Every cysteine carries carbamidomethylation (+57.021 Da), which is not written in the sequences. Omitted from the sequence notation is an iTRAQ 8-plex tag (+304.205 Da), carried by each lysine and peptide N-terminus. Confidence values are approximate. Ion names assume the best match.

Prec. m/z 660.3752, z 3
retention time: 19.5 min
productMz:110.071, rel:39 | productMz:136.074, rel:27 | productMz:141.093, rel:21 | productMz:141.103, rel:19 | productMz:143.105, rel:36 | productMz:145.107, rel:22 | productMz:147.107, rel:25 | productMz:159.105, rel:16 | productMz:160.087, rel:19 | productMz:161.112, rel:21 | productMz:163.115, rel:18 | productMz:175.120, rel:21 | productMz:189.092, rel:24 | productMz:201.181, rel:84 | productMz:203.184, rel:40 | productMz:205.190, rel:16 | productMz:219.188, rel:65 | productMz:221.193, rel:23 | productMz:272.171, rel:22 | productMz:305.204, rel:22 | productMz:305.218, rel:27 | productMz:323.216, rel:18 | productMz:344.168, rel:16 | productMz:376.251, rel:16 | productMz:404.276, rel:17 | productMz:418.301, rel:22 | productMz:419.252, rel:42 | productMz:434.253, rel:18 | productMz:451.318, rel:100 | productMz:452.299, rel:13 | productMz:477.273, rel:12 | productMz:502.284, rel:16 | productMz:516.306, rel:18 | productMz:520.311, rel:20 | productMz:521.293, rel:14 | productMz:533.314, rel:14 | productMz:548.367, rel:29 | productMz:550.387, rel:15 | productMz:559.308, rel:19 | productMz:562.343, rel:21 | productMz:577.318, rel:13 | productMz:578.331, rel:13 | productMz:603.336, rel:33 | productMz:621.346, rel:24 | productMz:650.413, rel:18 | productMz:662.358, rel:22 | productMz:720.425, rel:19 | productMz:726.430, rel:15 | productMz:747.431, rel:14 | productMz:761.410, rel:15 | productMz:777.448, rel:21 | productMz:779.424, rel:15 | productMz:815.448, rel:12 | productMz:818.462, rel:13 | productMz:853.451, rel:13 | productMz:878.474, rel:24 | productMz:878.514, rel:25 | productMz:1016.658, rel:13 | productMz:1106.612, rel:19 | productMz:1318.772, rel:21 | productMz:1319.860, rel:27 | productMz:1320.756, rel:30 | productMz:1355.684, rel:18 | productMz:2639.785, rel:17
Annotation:
mz,ion
419.252,b1
451.318,y1
502.284,b2-H2O
520.311,b2
562.343,y2-NH3
603.336,b3-H2O
621.346,b3
720.425,b4
878.474,b6
1106.612,b8
Call: NTTVTGVEM[Oxidation]FQK
Estimated confidence: 99%
Formula: C72[13C]14H143N21[15N]2O27S; Organism: Arachis hypogaea; Measured neutral mass: 1978.104 Da; Stretches of unproven order: T5-G6, V7-E8, M9-Q11

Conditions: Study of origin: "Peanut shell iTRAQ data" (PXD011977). The sample was sourced from Arachis hypogaea. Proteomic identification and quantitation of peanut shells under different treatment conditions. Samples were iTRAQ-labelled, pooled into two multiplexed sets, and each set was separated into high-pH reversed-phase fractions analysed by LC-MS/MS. Sample conditions: run type: fraction series; material: shell; extract: high-pH reversed-phase peptide fraction; itraq channels: mixed treatment conditions. The proteins had been digested by trypsin. Note that the instrument was TripleTOF 5600.